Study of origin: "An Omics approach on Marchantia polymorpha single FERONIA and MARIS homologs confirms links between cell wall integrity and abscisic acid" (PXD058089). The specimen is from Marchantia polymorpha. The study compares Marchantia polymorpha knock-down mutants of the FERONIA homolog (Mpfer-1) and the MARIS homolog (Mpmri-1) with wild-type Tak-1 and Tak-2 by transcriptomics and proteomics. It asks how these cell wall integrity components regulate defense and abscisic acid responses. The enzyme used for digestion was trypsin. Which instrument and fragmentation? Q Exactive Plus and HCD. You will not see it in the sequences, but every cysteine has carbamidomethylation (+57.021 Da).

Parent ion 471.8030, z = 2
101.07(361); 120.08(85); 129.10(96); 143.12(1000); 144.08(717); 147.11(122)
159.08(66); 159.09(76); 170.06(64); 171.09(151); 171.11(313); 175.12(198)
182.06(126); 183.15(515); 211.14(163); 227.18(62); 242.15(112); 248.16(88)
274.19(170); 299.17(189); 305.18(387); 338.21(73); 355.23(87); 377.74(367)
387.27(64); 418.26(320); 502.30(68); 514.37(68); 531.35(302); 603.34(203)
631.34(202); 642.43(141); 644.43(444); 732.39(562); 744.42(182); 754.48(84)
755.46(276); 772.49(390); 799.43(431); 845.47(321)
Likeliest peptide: GLQLLLGTK (0.99)
Cleavages seen: 7 of 8
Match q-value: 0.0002
Observed mass: 941.591 Da
Annotation:
imm Q	101.07
y1-18	129.10
a2	143.12
y1	147.11
internal GT	159.08
b2	171.11
internal LL	227.18
internal LQ	242.15
y2	248.16
b3	299.17
y3	305.18
internal LQL	355.23
y7-18(2+)	377.74
y4	418.26
y5	531.35
y6	644.43
y7-18	754.48
y7-17	755.46
y7	772.49